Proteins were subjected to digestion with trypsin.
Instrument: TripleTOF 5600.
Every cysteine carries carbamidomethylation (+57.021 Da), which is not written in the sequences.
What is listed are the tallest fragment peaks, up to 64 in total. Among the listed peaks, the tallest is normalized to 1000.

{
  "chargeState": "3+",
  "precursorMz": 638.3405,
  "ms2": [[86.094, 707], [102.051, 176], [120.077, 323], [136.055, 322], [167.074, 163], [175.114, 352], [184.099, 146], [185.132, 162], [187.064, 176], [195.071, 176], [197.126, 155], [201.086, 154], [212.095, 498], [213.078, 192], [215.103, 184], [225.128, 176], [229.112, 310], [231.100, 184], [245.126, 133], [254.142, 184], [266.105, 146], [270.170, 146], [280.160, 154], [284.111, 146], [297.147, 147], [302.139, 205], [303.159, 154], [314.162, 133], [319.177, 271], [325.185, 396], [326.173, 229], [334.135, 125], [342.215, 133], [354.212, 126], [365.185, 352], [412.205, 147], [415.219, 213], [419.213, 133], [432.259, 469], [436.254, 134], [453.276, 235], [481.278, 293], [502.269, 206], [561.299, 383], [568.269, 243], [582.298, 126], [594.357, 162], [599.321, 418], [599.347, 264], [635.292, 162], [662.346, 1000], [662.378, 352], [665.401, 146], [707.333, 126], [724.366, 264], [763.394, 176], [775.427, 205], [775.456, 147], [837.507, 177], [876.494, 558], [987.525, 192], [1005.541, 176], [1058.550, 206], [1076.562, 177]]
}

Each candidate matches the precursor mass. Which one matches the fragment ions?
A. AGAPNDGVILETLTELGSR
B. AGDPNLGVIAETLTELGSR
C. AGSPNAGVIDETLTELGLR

Chosen: B (AGDPNLGVIAETLTELGSR). How many b and y ions does each candidate match? 7 for A, 10 for B and 0 for C.

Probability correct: 99%
Ion assignments: 86.094: imm L/I; 245.126: y2-NH3; 319.177: y3; 415.219: int. IAET; 432.259: y4; 481.278: int. PNLGV; 561.299: y5; 568.269: b6; 662.346: y6; 707.333: b8-NH3; 724.366: b8; 775.427: y7; 876.494: y8; 987.525: y9-H2O; 1005.541: y9; 1058.550: y10-H2O; 1076.562: y10